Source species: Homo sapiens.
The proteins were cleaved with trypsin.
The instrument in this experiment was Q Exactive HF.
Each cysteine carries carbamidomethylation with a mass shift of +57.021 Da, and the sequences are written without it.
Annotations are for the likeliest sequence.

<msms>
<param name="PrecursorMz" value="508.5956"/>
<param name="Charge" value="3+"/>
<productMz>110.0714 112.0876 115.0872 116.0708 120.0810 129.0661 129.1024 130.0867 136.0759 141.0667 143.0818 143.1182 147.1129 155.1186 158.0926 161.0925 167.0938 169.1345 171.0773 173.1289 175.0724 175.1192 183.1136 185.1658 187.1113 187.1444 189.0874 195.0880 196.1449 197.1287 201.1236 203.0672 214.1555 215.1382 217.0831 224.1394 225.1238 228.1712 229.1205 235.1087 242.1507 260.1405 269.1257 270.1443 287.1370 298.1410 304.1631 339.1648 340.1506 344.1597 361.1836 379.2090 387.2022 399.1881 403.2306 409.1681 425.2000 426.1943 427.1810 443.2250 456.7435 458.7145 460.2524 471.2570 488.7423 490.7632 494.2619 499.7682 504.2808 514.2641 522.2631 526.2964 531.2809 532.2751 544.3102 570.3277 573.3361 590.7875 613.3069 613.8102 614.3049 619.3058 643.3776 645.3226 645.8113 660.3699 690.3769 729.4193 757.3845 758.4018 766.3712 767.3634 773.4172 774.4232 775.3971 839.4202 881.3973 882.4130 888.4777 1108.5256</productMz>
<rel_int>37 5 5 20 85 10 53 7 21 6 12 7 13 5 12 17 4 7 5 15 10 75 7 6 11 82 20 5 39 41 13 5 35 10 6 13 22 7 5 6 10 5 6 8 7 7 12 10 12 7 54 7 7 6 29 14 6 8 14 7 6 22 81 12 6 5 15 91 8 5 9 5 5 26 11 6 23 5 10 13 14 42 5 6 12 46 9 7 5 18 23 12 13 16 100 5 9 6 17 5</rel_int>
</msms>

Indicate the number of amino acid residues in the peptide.
It contains 13 residues.

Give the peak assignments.
112.09: Imm-R-NH3; 120.08: Imm-F; 158.09: y1-NH3; 161.09: a2; 171.08: b2-H2O; 175.12: y1; 189.09: b2; 270.14: b3-H2O; 287.14: y2-NH3; 304.16: y2; 403.23: y3; 471.26: internal-KQVD; 514.26: y4-H2O; 526.30: b5-H2O; 532.28: y4; 544.31: b5; 619.31: y5; 643.38: b6; 758.40: b7; 766.37: y6; 881.40: y7; 1108.53: y9

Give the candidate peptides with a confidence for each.
STVKQVDFSEVER (firm)

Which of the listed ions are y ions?
y1, y2, y3, y4, y5, y6, y7 and y9.

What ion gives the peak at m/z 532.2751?
m/z 532.2751 corresponds to y4, i.e. the last 4 residues (EVER), charge 1+.

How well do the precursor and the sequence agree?
From the calculated m/z, 508.5949, an error of +1.5 ppm follows.

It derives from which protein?
Plasminogen activator inhibitor 1 (SERPINE1, P05121), residues 142 to 154.